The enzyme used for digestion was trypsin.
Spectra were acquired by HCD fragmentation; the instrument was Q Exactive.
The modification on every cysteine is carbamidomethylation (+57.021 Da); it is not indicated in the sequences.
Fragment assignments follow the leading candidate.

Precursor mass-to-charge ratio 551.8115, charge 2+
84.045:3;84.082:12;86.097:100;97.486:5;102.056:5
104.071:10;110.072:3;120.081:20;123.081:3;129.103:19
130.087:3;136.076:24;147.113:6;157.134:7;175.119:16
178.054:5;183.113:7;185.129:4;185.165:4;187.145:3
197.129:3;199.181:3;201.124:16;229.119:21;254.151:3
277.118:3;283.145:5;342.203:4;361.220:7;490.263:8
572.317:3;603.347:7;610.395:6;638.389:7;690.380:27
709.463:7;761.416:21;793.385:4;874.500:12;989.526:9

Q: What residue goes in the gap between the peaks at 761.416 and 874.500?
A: The match is leucine or isoleucine (L/I): gap 113.084, residue mass 113.084.

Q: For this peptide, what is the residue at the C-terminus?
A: The residue is arginine (R).

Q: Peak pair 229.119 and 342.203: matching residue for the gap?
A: The spacing comes out at 113.084. That corresponds to leucine or isoleucine (L/I), residue mass 113.084.

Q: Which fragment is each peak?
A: y1 175.119; y3 361.220; y4 490.263; y5 603.347; y6 690.380; y7 761.416; y8 874.500; y9 989.526; b2 229.119; b3 342.203; a2 201.124; int(LA-CO) 157.134; int(LA) 185.129; Imm-E-H2O 84.045; Imm-L/I 86.097; Imm-E 102.056

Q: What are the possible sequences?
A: IDLASLESVR
Chance of being right: 99%

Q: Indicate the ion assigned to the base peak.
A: The m/z 86.097 peak is Imm-L/I, meaning the immonium ion of leucine or isoleucine.